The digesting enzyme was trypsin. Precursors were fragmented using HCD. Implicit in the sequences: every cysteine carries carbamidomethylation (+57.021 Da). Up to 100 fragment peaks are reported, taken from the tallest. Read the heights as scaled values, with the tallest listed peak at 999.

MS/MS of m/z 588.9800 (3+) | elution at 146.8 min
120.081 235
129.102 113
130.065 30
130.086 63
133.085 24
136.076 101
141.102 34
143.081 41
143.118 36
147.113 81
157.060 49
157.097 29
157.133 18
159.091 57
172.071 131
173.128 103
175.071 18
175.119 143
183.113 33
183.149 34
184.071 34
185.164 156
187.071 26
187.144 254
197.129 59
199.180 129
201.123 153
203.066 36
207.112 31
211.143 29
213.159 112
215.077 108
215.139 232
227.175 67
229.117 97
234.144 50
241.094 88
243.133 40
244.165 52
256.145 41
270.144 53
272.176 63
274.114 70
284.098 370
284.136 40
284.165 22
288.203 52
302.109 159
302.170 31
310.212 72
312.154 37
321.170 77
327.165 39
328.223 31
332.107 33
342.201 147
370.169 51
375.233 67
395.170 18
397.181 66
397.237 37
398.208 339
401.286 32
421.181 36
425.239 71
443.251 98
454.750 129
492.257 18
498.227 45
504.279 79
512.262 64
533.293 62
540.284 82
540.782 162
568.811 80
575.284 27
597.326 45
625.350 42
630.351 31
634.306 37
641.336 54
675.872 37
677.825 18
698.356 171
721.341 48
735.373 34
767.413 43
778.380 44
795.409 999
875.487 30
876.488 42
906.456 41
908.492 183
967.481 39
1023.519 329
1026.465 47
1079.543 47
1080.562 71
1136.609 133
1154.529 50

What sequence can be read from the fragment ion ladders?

The neutral mass is 1763.918 Da for the 3+ precursor at m/z 588.9800.

y ladder (C-terminus first), start = water + proton (19.018):
y1 175.119: +156.101 = R
y2 288.203: +113.084 = L/I
y3 375.233: +87.030 = S
y4 504.279: +129.046 = E
y5 641.336: +137.057 = H
y6 698.356: +57.020 = G
y7 795.409: +97.053 = P
y8 908.492: +113.083 = L/I
y9 1023.519: +115.027 = D
y10 1136.609: +113.090 = L/I
Interval from the last y ion to the full peptide (MH+): 628.32 = a gap, left open

Start at 1.007 (a proton) and follow the b series from the N-terminus:
b? 215.077: +214.070 = a gap, left open
b? 302.109: +87.032 = S

Across the two ladders, b 302.109 to the complement of y 1136.609: 327.21 = a gap, left open

What the steps support is [214.070 Da]S[327.21 Da]LDLPGHESLR; they leave the rest open. Any L could be I.

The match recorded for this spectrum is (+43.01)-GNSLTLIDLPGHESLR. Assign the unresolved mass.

214.070: (+43.01)-GN, 214.070 by calculation
327.21: LTL, 327.216 by calculation
Peptide mass: 1763.917 Da (calculated).

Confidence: 0.90
Ion assignments:
mz,ion
173.13,int(SL-CO)
175.12,y1
183.11,int(SL-H2O)
183.15,int(LP-CO)
187.14,int(LT-CO)
197.13,int(LT-H2O)
199.18,int(LI-CO)
201.12,int(SL)
211.14,int(LP)
215.08,b2
215.14,int(LT)
227.18,int(LI)
229.12,int(ID)
274.11,a3
284.10,b3-H2O
288.20,y2
302.11,b3
302.17,int(SLT)
310.21,int(LTL-H2O)
321.17,y5²⁺
328.22,int(LTL)
342.20,int(LID)
375.23,y3
397.18,b4-H2O
398.21,y7²⁺
421.18,int(PGHE)
443.25,int(TLID)
454.75,y8²⁺
498.23,b5-H2O
504.28,y4
512.26,y9²⁺
568.81,y10²⁺
625.35,y11²⁺
641.34,y5
675.87,y12²⁺
698.36,y6
767.41,y14-NH3²⁺
778.38,y7-NH3
795.41,y7
908.49,y8
1023.52,y9
1136.61,y10